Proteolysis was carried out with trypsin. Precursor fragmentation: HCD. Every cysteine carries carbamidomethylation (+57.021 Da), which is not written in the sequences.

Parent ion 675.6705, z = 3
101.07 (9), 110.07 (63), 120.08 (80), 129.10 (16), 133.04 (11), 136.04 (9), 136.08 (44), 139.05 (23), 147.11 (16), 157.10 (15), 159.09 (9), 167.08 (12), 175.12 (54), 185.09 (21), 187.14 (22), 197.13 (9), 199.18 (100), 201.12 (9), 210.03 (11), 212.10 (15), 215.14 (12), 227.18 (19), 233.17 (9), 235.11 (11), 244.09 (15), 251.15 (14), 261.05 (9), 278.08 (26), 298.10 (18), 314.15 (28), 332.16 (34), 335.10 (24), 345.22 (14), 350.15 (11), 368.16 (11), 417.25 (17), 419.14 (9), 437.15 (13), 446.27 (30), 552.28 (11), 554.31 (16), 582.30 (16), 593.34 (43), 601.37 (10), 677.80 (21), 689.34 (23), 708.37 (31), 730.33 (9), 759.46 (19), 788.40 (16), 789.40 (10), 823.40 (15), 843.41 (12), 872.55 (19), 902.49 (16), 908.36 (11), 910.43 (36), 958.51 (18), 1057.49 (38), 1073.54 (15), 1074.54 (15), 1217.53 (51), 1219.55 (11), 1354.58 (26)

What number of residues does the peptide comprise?
Residue count: 17.

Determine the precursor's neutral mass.
Neutral mass: 2023.990 Da; formula: (m/z − 1.00728) × 3.

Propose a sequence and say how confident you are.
{"LLPSFLHCFSDDFTAVR": "99%"}

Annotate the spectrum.
110.07 [immonium H]; 120.08 [immonium F]; 133.04 [immonium C(cam)]; 157.10 [internal-PS-28]; 167.08 [internal-PS-18]; 175.12 [y1]; 185.09 [internal-PS]; 199.18 [a2]; 227.18 [b2]; 235.11 [internal-SF]; 251.15 [internal-LH]; 298.10 [internal-HC]; 314.15 [internal-PSF-18]; 332.16 [internal-PSF]; 345.22 [y3]; 446.27 [y4]; 582.30 [internal-PSFLH]; 593.34 [y5]; 677.80 [y11^2+]; 708.37 [y6]; 823.40 [y7]; 910.43 [y8]; 1057.49 [y9]; 1217.53 [y10]; 1354.58 [y11]

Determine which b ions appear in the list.
b2.

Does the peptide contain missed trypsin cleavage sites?
Missed cleavages: none.

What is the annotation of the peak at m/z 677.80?
m/z 677.80 corresponds to y11^2+, i.e. the last 11 residues (HCFSDDFTAVR), charge 2+.